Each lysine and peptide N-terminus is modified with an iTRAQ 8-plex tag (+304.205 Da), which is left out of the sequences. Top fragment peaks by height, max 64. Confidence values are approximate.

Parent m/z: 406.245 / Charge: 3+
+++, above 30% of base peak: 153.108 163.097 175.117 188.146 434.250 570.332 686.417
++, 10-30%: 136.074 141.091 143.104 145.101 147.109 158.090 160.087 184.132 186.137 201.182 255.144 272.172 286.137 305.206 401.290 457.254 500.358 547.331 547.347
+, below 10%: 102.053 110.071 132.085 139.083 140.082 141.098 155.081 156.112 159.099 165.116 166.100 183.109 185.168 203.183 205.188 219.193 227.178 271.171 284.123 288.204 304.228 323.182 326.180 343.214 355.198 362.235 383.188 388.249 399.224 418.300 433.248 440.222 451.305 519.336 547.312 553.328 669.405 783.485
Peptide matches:
1. EPGEVILR: confident, 99%
Theoretical neutral mass: 1215.7130 Da
Explained intensity: 27%
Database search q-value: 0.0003
Organism: Thermococcus eurythermalis
Stretches of unproven order: G3-E4
Peak assignments:
175.117  y1
288.204  y2
401.290  y3
500.358  y4
686.417  y6
783.485  y7
434.250  b1
158.090  y1-17
271.171  y2-17
669.405  y6-17
284.123  int(PGE)
399.224  int(GEVI)

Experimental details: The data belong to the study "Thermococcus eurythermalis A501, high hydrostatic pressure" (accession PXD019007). Source organism: Thermococcus eurythermalis. Quantitative proteomics of the hyperthermophilic, piezophilic archaeon Thermococcus eurythermalis A501 under extreme stresses, here high hydrostatic pressure. Cells grown at 40 MPa (at 85°C and 95°C) were compared with the optimal condition (85°C, pH 7, 2.3% NaCl, 10 MPa), using quadruplicate cultures and 8-plex iTRAQ labelling. Experimental condition: strain: A501; material: cells; medium: Thermococcales rich medium; genome: CP008887-CP008888. The proteins underwent trypsin digestion. Data acquired on TripleTOF 5600.